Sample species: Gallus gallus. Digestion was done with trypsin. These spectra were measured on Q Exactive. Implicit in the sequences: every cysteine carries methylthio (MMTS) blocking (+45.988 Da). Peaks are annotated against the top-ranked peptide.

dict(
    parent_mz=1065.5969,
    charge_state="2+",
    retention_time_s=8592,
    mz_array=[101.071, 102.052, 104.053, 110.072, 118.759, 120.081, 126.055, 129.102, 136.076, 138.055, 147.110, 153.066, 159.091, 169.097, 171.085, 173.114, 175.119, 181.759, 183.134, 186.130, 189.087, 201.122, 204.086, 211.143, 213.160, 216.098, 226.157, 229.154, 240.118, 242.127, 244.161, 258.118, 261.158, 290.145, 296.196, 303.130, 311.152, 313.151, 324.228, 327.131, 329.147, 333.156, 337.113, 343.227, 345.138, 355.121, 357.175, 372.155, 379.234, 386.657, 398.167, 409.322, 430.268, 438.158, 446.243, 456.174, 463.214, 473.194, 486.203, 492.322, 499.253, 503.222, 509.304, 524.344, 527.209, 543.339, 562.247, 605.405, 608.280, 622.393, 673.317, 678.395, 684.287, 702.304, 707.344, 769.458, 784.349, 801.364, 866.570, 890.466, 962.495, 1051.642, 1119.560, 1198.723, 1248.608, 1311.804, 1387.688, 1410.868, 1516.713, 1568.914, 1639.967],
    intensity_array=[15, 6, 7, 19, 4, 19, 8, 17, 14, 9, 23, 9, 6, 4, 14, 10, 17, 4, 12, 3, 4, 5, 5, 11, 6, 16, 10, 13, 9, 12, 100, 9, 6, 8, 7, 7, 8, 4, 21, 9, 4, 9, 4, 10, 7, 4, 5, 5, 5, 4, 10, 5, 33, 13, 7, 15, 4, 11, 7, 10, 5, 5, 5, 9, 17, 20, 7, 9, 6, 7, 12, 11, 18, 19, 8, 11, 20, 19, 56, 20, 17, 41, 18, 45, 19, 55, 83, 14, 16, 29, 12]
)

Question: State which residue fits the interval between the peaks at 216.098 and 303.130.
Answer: Taking the difference yields 87.032, in agreement with serine (S), residue mass 87.032.

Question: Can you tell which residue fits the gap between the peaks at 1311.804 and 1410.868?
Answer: Observed difference: 99.064. Matching residue: valine (V). Residue mass: 99.068.

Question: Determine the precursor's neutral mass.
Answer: The value is 2129.179 Da, the product of (m/z − 1.00728) and 2.

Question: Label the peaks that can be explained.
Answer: {"a1": 101.071, "imm F": 120.081, "y1-H2O": 129.102, "b2": 216.098, "y2-H2O": 226.157, "y2": 244.161, "b3": 303.130, "int. PLL": 324.228, "int. FGQ": 333.156, "y3": 343.227, "b4-H2O": 372.155, "y4": 430.268, "b5-H2O": 473.194, "int. PLLIS": 524.344, "b6": 562.247, "b8-H2O": 702.304, "b9-H2O": 801.364, "y8": 866.570, "y10": 1051.642, "y11": 1198.723, "y12": 1311.804, "y13": 1410.868, "y15": 1568.914, "y16": 1639.967}

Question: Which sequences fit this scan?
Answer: QSSSTAGTVLFGQPLLISVPK (very likely, 90%); or SQSSTAGTVLFGQPLLISVPK (long shot, 5%)
The peaks leave doubt about the order of one residue pair.

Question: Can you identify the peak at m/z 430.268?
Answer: m/z 430.268 is y4: the last 4 residues (SVPK), charge 1+.

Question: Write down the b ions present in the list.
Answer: b2, b3 and b6.